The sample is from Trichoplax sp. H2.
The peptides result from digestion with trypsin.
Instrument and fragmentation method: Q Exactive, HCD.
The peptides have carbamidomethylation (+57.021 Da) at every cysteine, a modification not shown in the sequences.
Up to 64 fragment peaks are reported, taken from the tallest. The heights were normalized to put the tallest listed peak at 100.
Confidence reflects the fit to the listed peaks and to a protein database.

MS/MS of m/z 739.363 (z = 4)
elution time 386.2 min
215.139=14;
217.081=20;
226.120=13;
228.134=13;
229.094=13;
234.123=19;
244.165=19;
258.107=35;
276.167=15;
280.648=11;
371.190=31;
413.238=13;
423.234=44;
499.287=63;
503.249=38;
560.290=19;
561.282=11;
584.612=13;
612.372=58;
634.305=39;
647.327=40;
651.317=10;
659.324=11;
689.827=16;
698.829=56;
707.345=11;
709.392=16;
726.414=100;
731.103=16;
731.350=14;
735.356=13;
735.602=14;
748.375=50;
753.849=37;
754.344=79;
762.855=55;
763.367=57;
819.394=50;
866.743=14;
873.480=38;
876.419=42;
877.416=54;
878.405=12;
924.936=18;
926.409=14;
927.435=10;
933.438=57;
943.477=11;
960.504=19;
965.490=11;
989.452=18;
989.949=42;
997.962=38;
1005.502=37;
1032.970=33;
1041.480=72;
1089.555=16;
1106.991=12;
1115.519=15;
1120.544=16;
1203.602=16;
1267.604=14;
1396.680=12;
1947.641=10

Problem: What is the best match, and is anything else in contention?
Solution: KLGEALNFSENNLQEFDKETSHFTR - 99%

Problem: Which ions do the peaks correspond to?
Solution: 217.08 [SE internal]; 228.13 [LN internal]; 229.09 [NN internal]; 258.11 [QE internal]; 276.17 [y2]; 280.65 [y4^2+]; 371.19 [LQE internal]; 423.23 [y3]; 499.29 [b5]; 503.25 [y8^2+]; 560.29 [y4]; 584.61 [y14^3+]; 612.37 [b6]; 634.31 [y10^2+]; 647.33 [y5]; 659.32 [b12^2+]; 689.83 [y11-18^2+]; 698.83 [y11^2+]; 707.35 [b13-17^2+]; 709.39 [b7-17]; 726.41 [b7]; 731.35 [y6-17]; 748.38 [y6]; 753.85 [y12-18^2+]; 754.34 [y12-17^2+]; 762.86 [y12^2+]; 819.39 [y13^2+]; 873.48 [b8]; 876.42 [y14^2+]; 877.42 [y7]; 924.94 [y15-17^2+]; 927.44 [b24^3+]; 933.44 [y15^2+]; 943.48 [b9-17]; 960.50 [b9]; 989.45 [y16-17^2+]; 989.95 [y16-17^2+ 13C]; 997.96 [y16^2+]; 1005.50 [y8]; 1032.97 [y17-17^2+]; 1041.48 [y17^2+]; 1089.56 [b10]; 1120.54 [y9]; 1203.60 [b11]; 1267.60 [y10]